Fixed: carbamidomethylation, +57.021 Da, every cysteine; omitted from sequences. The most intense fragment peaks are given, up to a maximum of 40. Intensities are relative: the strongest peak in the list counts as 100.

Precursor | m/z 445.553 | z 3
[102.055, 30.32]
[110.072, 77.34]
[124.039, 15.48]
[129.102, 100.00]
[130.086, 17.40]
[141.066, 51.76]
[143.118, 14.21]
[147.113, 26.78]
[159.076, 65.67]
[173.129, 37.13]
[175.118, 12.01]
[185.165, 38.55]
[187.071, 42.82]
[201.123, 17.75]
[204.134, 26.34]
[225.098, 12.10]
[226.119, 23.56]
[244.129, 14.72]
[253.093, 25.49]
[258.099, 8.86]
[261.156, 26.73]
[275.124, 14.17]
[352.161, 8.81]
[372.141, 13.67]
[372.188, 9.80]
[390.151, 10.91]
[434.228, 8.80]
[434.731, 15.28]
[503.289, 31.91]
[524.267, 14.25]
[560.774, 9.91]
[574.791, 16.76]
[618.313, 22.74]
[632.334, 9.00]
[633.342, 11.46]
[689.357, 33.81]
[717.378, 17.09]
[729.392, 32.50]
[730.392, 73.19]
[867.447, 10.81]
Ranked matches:
- GETSDKVDIENK (almost certain)
PTMs: none
Chemical formula: C54H91N15O24
Theoretical neutral mass: 1333.6361 Da
Explained intensity: 42%
Bonds covered: 7 of 11
Protein: Cell division control protein 73 (CDC73, Q06697)
Location: 125-136
Measured neutral mass: 1333.637 Da
Fragment ions:
102.055  Imm-E
129.102  y(1)-H2O
130.086  y(1)-NH3
147.113  y(1)
159.076  a(2)
187.071  b(2)
244.129  y(2)-NH3
261.156  y(2)
372.188  y(3)-H2O
503.289  y(4)
524.267  y(9)^2
574.791  y(10)^2
618.313  y(5)
717.378  y(6)

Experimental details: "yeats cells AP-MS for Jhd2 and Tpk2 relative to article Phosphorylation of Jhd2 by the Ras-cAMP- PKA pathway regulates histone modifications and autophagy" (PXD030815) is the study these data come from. Species sampled: Saccharomyces cerevisiae. Recorded for this sample: material: affinity-purified protein complexes from cell lysate; medium: YPD rich medium; time: grown to OD600 1.0; extract: anti-FLAG or IgG bead affinity purification, on-bead trypsin digest. The peptides come from proteins digested with trypsin. How were the spectra acquired? On Q Exactive HF, using HCD.